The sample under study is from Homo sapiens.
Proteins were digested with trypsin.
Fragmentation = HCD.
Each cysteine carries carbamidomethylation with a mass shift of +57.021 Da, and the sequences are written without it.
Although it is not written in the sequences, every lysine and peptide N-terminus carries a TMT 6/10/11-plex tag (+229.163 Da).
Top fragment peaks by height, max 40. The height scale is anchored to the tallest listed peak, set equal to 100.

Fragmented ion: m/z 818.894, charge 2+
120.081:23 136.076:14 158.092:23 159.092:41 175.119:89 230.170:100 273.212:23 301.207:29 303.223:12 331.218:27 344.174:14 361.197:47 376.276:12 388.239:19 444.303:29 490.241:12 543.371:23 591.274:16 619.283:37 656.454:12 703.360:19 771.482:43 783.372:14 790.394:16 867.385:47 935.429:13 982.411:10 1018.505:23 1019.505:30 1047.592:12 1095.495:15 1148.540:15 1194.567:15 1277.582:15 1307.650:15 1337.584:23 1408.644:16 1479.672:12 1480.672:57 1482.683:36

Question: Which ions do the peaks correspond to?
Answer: y(1) +R at 175.119; y(2) +W at 361.197; y(3) +E at 490.241; y(4) +E at 619.283; b(1) +A at 301.207; b(2) +S at 388.239; b(4) +WE at 703.360; b(5) +S at 790.394; b(7) +LD at 1018.505; y(1)-NH3 at 158.092; y(2)-NH3 at 344.174; a(1) at 273.212; immonium W at 159.092; cleaved tag at 230.170

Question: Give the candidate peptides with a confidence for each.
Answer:
- ASWESLDEEWR (99%)